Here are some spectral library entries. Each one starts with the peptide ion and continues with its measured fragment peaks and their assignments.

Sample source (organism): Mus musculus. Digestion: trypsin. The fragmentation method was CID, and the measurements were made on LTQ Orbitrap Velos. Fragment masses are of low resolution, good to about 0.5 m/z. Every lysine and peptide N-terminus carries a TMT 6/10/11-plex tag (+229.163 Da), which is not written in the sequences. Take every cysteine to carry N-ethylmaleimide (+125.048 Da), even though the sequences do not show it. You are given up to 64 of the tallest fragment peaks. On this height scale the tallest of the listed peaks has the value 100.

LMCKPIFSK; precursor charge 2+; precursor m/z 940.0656
315.4 -> 7
343.2 -> 8 b(1)
376.3 -> 8 y(1)
463.4 -> 19 y(2)
474.3 -> 14 b(2)
610.3 -> 28 y(3)
621.5 -> 5
635.2 -> 5
702.4 -> 8 b(3)
703.5 -> 12 y(7)^2+
708.9 -> 6 b(7)^2+
752.4 -> 7 b(8)^2+
769.0 -> 45 y(8)^2+
820.5 -> 100 y(5)
821.5 -> 20 y(5) isotope
825.9 -> 7
852.9 -> 8
854.0 -> 8
860.8 -> 43
861.7 -> 28
862.7 -> 48
863.7 -> 9
877.7 -> 15
887.6 -> 10
900.5 -> 12
917.2 -> 7
918.5 -> 8
919.5 -> 5
922.1 -> 7
925.2 -> 8
931.2 -> 14 prec-H2O^2+
1031.5 -> 19 a(4)
1059.6 -> 66 b(4)
1060.7 -> 8 b(4) isotope
1061.6 -> 5
1131.1 -> 5
1177.7 -> 20 y(6)
1201.5 -> 20
1241.7 -> 13 a(6)
1269.7 -> 28 b(6)
1270.5 -> 9 b(6) isotope
1388.7 -> 6
1405.7 -> 27 y(7)
1406.7 -> 5 y(7) isotope
1416.7 -> 26 b(7)
1417.7 -> 5 b(7) isotope
1418.8 -> 5
1503.8 -> 14 b(8)
1504.7 -> 6 b(8) isotope
1521.8 -> 13
1536.8 -> 44 y(8)
1537.9 -> 10 y(8) isotope
1538.8 -> 6
1649.8 -> 24
1650.8 -> 7
1704.9 -> 6
1706.9 -> 5
1720.9 -> 35
1721.9 -> 65
1722.9 -> 63
1723.8 -> 63
1724.8 -> 68
1725.9 -> 18
1727.0 -> 12
Chance of being right: 0.99

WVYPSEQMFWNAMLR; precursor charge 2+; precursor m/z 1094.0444
416.3 -> 32 b(1)
487.4 -> 8 a(2)
513.3 -> 11
515.3 -> 31 b(2)
650.3 -> 13 a(3)
678.4 -> 48 b(3)
679.3 -> 8 b(3) isotope
790.4 -> 10 y(6)
884.9 -> 12
932.3 -> 19
933.4 -> 11
937.5 -> 10 y(7)
942.1 -> 9
970.9 -> 8
991.6 -> 14 b(6)
1005.9 -> 14
1018.7 -> 9
1035.4 -> 8
1044.8 -> 17
1046.0 -> 24
1046.8 -> 10
1060.6 -> 9
1069.6 -> 8
1070.6 -> 11
1072.5 -> 15
1076.9 -> 9
1085.7 -> 12
1131.8 -> 15
1143.8 -> 9
1144.5 -> 8
1159.7 -> 10
1164.4 -> 8
1178.4 -> 9
1179.4 -> 9
1192.3 -> 12
1196.6 -> 18 y(9)
1199.6 -> 16
1218.5 -> 12
1227.3 -> 8
1234.7 -> 14
1237.3 -> 9
1245.3 -> 8
1250.6 -> 11 b(8)
1254.3 -> 12
1269.6 -> 8
1270.7 -> 10
1284.9 -> 8
1313.6 -> 12
1325.6 -> 18 y(10)
1326.8 -> 9 y(10) isotope
1367.5 -> 12
1384.0 -> 23
1384.7 -> 17
1390.0 -> 8
1403.5 -> 8
1412.6 -> 10 y(11)
1509.6 -> 100 y(12)
1510.6 -> 34 y(12) isotope
1511.7 -> 21
1672.6 -> 55 y(13)
1673.6 -> 23 y(13) isotope
1674.7 -> 17
1771.7 -> 36 y(14)
1773.9 -> 8
Chance of being right: 0.99

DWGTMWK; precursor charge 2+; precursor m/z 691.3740
230.2 -> 17
248.2 -> 12
273.3 -> 7
345.2 -> 40 b(1)
376.2 -> 33 y(1)
377.1 -> 7 y(1) isotope
479.1 -> 8
503.3 -> 9 a(2)
531.3 -> 19 b(2)
558.6 -> 11
562.4 -> 41 y(2)
588.3 -> 12 b(3)
617.8 -> 7
638.8 -> 11
645.3 -> 8
647.2 -> 9
650.3 -> 23
656.4 -> 11
659.3 -> 13
660.3 -> 8
661.4 -> 13
663.4 -> 7
668.5 -> 8
669.4 -> 30
670.4 -> 16
671.4 -> 17 b(4)-H2O
673.4 -> 27
674.5 -> 10
676.0 -> 29
677.0 -> 13
678.0 -> 8
680.4 -> 7
682.4 -> 100 prec-H2O^2+
683.5 -> 8
685.4 -> 8
717.8 -> 6
763.5 -> 7
764.4 -> 8
770.0 -> 15
789.7 -> 6
792.4 -> 9
794.5 -> 16 y(4)
798.5 -> 11
802.3 -> 14 b(5)-H2O
820.4 -> 29 b(5)
821.5 -> 6 b(5) isotope
833.0 -> 6
838.6 -> 7
851.4 -> 43 y(5)
912.8 -> 36
956.5 -> 7
957.5 -> 9
1006.4 -> 19 b(6)
1024.5 -> 13
1037.5 -> 65 y(6)
1038.5 -> 8 y(6) isotope
1152.5 -> 24
1206.6 -> 8
1207.5 -> 7
1223.5 -> 20
1224.4 -> 51
1225.6 -> 34
1226.5 -> 33
1227.6 -> 45
Chance of being right: 0.95

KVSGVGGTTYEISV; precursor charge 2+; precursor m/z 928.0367
465.3 -> 1
522.4 -> 2
572.8 -> 3
587.4 -> 3 b(1)
600.3 -> 1
609.4 -> 1
614.4 -> 5
623.5 -> 6
636.4 -> 2
682.7 -> 1
686.5 -> 3 b(2)
691.0 -> 3
696.1 -> 8
696.9 -> 2
704.8 -> 14 b(10)^2+
705.9 -> 2
739.3 -> 3
747.4 -> 2
755.4 -> 7 b(3)-H2O
756.3 -> 3
760.3 -> 2
761.1 -> 2
768.8 -> 2
769.5 -> 100 b(11)^2+
770.4 -> 20
773.5 -> 2
804.2 -> 2
812.0 -> 8 y(7)
812.8 -> 2 y(7) isotope
817.0 -> 2
826.0 -> 73 b(12)^2+
826.9 -> 10
828.2 -> 2
830.5 -> 2 b(4)
832.7 -> 2
855.6 -> 3
856.5 -> 3
857.5 -> 2
860.5 -> 8 b(13)-H2O^2+
869.5 -> 34 y(8) or b(13)^2+
870.5 -> 7
871.6 -> 1
878.6 -> 6
879.3 -> 2
884.3 -> 5
886.1 -> 2
895.8 -> 3
897.4 -> 2
901.6 -> 4 a(5)
906.1 -> 3
907.3 -> 1
910.0 -> 7
911.4 -> 2 b(5)-H2O
912.6 -> 2
914.4 -> 1
919.0 -> 5 prec-H2O^2+
919.8 -> 1
986.6 -> 3 b(6)
1043.6 -> 1 b(7)
1144.6 -> 2 b(8)
1245.6 -> 3 b(9)
1408.7 -> 3 b(10)
1537.7 -> 3 b(11)
1696.9 -> 1
Chance of being right: 0.99

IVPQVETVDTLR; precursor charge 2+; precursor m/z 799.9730
315.2 -> 12 a(1)
343.2 -> 28 b(1)
376.3 -> 16
389.3 -> 24 y(3)
442.3 -> 42 b(2)
489.3 -> 8
551.8 -> 16
704.4 -> 12 y(6)
710.0 -> 17
711.1 -> 9
720.4 -> 18
721.9 -> 9
724.2 -> 21
729.5 -> 14
730.2 -> 9
734.3 -> 10
737.1 -> 11
755.6 -> 9
761.2 -> 12
763.8 -> 8
765.0 -> 10
766.8 -> 59
767.9 -> 20
769.0 -> 9
770.0 -> 12
771.2 -> 15
777.0 -> 14
777.8 -> 19
778.6 -> 31
779.6 -> 11
782.1 -> 15
783.0 -> 13
784.2 -> 9
785.5 -> 31
786.2 -> 26
787.0 -> 9
788.4 -> 9
790.8 -> 24
791.7 -> 18
833.4 -> 10 y(7)
842.5 -> 10
843.7 -> 9
895.5 -> 14 b(6)
941.7 -> 9
983.9 -> 8
985.0 -> 11
1014.1 -> 11
1015.1 -> 15
1060.5 -> 11 y(9)
1070.5 -> 8
1102.7 -> 13
1103.8 -> 11
1122.2 -> 20
1157.6 -> 100 y(10)
1158.5 -> 19 y(10) isotope
1210.7 -> 28 b(9)
1256.7 -> 38 y(11)
1257.6 -> 8 y(11) isotope
1369.7 -> 14
1440.8 -> 13
1441.7 -> 16
1442.7 -> 18
1443.7 -> 19
1444.8 -> 16
Chance of being right: 0.99